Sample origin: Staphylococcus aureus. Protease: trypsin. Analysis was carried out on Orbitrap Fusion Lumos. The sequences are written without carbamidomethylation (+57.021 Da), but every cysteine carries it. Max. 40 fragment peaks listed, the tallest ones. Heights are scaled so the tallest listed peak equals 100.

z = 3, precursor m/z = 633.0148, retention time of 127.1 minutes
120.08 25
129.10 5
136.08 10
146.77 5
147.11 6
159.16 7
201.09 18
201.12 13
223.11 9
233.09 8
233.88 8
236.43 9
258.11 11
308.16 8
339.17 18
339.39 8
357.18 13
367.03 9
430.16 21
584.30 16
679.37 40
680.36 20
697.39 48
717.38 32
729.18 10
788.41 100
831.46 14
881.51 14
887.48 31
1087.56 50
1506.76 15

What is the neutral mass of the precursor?
The expression (m/z − 1.00728) × 3 evaluates to 1896.023 Da.

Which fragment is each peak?
129.10 y1-H2O | 147.11 y1 | 201.09 internal-AE | 258.11 b2 | 339.17 b3-H2O | 357.18 b3 | 430.16 internal-AEND | 584.30 b5 | 679.37 b6-H2O | 680.36 b6-NH3 | 697.39 b6 | 717.38 y6 | 788.41 y7 | 881.51 b8 | 887.48 y8 | 1087.56 y10

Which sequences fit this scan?
EQVLNLLAEVAENDIVK - 99%